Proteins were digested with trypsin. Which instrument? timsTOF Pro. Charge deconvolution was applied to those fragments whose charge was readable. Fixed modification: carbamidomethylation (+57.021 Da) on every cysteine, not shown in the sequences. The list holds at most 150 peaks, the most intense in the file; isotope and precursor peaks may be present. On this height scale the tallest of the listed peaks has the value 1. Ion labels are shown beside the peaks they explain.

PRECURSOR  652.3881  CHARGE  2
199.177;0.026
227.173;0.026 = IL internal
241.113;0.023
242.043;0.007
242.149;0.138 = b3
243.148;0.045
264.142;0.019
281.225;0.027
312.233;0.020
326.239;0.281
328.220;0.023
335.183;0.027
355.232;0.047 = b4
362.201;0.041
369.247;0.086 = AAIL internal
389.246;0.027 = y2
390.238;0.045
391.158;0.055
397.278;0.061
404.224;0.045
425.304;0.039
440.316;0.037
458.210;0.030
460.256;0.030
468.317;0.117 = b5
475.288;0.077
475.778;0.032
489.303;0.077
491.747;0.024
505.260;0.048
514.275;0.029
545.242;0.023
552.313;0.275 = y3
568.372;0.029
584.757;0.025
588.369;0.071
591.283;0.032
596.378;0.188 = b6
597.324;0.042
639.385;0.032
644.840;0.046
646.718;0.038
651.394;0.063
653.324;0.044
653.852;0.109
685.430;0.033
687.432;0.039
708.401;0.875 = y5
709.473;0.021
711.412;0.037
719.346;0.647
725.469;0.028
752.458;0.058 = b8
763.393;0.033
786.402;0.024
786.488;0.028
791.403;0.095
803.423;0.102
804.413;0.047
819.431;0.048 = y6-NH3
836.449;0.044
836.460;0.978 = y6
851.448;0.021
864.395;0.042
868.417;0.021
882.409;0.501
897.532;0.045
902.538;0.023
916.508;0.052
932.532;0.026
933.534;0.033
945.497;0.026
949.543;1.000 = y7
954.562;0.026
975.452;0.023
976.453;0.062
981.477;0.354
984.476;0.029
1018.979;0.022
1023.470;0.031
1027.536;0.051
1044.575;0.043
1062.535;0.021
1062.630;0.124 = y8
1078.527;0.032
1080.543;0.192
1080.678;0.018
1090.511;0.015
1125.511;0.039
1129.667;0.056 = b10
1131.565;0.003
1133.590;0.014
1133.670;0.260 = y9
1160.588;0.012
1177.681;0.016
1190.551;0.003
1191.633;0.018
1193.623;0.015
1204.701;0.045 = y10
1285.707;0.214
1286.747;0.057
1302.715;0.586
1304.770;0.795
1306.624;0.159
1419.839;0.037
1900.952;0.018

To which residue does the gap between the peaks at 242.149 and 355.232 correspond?
Gap 113.083: leucine or isoleucine (L/I), residue mass 113.084.

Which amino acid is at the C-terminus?
R (arginine).

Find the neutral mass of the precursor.
With 1.00728 as the proton mass, (m/z − 1.00728) × 2 = 1302.762 Da.

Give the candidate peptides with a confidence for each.
VAAILQGVYK[hydroxyisobutyryl]R - very likely

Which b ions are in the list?
b3, b4, b5, b6, b8 and b10.